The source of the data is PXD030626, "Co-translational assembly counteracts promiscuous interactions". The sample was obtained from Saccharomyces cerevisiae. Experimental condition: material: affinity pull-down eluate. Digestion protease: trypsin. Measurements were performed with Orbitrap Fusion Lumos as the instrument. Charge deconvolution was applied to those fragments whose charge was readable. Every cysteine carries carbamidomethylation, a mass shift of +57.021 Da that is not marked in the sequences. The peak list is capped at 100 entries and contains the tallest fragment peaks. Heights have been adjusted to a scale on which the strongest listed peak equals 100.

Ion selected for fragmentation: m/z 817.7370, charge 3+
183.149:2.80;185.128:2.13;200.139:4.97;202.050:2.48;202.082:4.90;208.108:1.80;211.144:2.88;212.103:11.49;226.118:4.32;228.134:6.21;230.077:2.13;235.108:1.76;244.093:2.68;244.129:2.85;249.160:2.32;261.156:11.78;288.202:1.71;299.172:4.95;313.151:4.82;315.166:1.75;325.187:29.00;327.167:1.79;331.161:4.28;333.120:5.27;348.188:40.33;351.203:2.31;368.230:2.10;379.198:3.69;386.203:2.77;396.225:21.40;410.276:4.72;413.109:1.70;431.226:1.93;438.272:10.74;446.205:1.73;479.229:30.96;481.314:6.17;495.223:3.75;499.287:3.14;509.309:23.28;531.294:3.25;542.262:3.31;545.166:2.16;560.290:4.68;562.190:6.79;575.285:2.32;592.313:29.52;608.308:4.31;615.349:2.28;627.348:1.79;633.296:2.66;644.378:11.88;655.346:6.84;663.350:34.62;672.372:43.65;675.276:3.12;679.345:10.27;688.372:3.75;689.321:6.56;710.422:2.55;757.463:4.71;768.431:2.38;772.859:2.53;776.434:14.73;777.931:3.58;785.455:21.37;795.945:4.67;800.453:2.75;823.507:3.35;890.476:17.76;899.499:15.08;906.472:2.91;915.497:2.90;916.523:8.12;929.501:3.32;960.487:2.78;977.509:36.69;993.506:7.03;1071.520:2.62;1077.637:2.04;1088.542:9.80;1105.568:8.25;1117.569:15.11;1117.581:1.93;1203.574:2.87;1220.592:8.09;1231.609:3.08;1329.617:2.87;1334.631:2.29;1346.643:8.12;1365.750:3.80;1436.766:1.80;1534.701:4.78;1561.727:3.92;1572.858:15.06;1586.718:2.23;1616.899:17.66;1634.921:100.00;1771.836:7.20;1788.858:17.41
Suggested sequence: IPNLAYINW[+31.9898]NDQSNLALMSNK
Posterior probability: 90%
Modified residues: dioxidation on W9; Molecular formula: C107H167N29O35S; Mass error: -0.3 ppm; Backbone bonds with an ion: 18 of 20; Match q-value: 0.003; Protein match: Nucleoporin NUP82 (NUP82, P40368); Organism: Saccharomyces cerevisiae
Annotation: a2+ 183.149; LA internal 185.128; NL-CO internal 200.139; SN internal 202.082; b2+ 211.144; PN internal 212.103; NL internal 228.134; ND internal 230.077; AY internal 235.108; DQ internal 244.093; y2-NH3+ 244.129; y2+ 261.156; NLA internal 299.172; SNL internal 315.166; b3+ 325.187; y3-NH3+ 331.161; NW[+31.9898] internal 333.120; y3+ 348.188; SNLA internal 386.203; PNLA internal 396.225; a4+ 410.276; b4+ 438.272; INW[+31.9898] internal 446.205; y4+ 479.229; a5+ 481.314; b5+ 509.309; NW[+31.9898]ND internal 562.190; y5-NH3+ 575.285; y5+ 592.313; a6+ 644.378; b6-NH3+ 655.346; y6+ 663.350; b6+ 672.372; a7+ 757.463; b7-NH3+ 768.431; y7+ 776.434; b7+ 785.455; y8+ 890.476; b8+ 899.499; y9-NH3+ 960.487; y9+ 977.509; y10-NH3+ 1088.542; y10+ 1105.568; b9+ 1117.569; y11-NH3+ 1203.574; y11+ 1220.592; b10+ 1231.609; b11-NH3+ 1329.617; y12+ 1334.631; b11+ 1346.643; y13-H2O+ 1534.701; b13+ 1561.727; b15-NH3+ 1771.836; b15+ 1788.858